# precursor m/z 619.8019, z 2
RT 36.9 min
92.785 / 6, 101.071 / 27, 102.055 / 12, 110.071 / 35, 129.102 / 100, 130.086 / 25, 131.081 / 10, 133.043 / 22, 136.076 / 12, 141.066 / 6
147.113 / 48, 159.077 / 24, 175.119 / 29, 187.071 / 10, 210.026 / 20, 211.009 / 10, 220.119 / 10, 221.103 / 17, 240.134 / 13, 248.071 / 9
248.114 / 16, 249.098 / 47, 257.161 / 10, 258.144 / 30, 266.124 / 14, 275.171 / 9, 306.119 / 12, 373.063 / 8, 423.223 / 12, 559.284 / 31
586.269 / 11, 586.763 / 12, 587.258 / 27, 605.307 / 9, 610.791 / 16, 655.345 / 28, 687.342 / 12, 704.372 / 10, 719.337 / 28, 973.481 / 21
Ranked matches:
  QHGPN[+0.9840]VC[+57.0215]AVQK (confidence 99%)
Calculated monoisotopic mass: 1237.5874 Da
Backbone bonds with an ion: 5 of 10
Protein match: Transforming growth factor-beta-induced protein ig-h3 (TGFBI, Q15582)
Organism: Homo sapiens
Neutral mass: 1237.589 Da
Order not shown by the fragments: Q1-H2, G3-N5, C7-V9
Labelled peaks:
| m/z | ion |
|---|---|
| 101.071 | a1 |
| 110.071 | immonium H |
| 129.102 | y1-H2O |
| 130.086 | y1-NH3 |
| 133.043 | immonium C(cam) |
| 147.113 | y1 |
| 248.114 | b2-H2O |
| 249.098 | b2-NH3 |
| 257.161 | y2-H2O |
| 258.144 | y2-NH3 |
| 266.124 | b2 |
| 275.171 | y2 |
| 306.119 | b3-NH3 |
| 605.307 | y5 |
| 610.791 | parent-H2O^2 |
| 687.342 | y6-NH3 |
| 704.372 | y6 |
| 973.481 | y9 |

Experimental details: Source organism: Homo sapiens. Digestion enzyme: trypsin. The peptide ions were fragmented by HCD.